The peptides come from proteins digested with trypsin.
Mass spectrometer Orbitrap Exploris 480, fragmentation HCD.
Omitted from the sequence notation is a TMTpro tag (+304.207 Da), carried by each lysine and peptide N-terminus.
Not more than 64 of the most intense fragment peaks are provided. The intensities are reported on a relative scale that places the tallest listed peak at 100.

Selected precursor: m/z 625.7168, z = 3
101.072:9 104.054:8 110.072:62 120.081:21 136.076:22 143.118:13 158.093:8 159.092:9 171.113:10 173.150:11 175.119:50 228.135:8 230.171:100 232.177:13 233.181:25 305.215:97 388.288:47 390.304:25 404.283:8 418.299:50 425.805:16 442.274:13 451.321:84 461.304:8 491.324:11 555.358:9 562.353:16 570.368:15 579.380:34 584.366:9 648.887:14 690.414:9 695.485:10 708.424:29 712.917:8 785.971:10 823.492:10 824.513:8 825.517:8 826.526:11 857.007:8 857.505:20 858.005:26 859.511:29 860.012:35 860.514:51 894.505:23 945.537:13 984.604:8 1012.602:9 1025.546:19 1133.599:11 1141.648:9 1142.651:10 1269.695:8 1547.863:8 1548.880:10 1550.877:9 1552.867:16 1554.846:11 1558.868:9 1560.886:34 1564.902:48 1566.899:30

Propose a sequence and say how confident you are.
LKMWEQK (99%)

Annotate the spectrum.
y1 +K at 451.321; y2 +Q at 579.380; y3 +E at 708.424; y4 +W at 894.505; y5 +M at 1025.546; b1 +L at 418.299; b2^2 +K at 425.805; b3^2 +M at 491.324; b4^2 +W at 584.366; b5^2 +E at 648.887; b6^2 +Q at 712.917; y2-17 at 562.353; y3-18 at 690.414; a1 at 390.304; imm(Q) at 101.072; imm(M) at 104.054; imm(W) at 159.092; tag ion at 305.215

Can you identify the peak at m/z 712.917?
The signal at m/z 712.917 corresponds to b6^2, namely the first 6 residues (LKMWEQ), charge 2+.